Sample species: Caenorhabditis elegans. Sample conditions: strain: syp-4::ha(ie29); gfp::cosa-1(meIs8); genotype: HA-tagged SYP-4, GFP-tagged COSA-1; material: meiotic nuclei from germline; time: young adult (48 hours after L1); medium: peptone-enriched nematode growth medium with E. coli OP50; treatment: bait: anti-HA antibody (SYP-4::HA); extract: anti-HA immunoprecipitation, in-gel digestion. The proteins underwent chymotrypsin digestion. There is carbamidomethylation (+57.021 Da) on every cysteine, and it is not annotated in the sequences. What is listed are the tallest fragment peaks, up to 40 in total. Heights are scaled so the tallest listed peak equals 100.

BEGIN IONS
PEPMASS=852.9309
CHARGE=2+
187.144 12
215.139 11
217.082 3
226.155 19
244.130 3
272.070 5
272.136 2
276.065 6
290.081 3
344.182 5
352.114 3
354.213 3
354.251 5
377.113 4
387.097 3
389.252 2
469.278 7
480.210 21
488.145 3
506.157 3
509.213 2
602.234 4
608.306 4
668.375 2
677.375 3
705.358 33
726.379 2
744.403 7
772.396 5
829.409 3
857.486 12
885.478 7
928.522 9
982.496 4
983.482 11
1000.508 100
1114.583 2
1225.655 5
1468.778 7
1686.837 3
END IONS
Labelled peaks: 226.155 (int(PK)) | 244.130 (int(KD)) | 272.136 (b2+) | 352.114 (y2+) | 354.251 (int(PKK)) | 469.278 (int(DPKK)) | 480.210 (y3+) | 608.306 (y4+) | 668.375 (b13-H2O++) | 677.375 (b13++) | 705.358 (y5+) | 726.379 (b14-NH3++) | 744.403 (a8+) | 772.396 (b8+) | 857.486 (a9+) | 885.478 (b9+) | 982.496 (b10-H2O+) | 983.482 (b10-NH3+) | 1000.508 (b10+) | 1225.655 (b12+) | 1468.778 (b14+)
Match: RDGSAVSVIDPKKDW(diox)
Confidence in the match: 0.90
Mods: dioxidation on W15; Calculated monoisotopic mass: 1703.8479 Da; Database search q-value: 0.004; Protein match: Probable citrate synthase, mitochondrial (cts-1, P34575); Residues: 224-238; Precursor neutral mass: 1703.847 Da; Order not fixed by the main ion series: R1-D2, G3-V8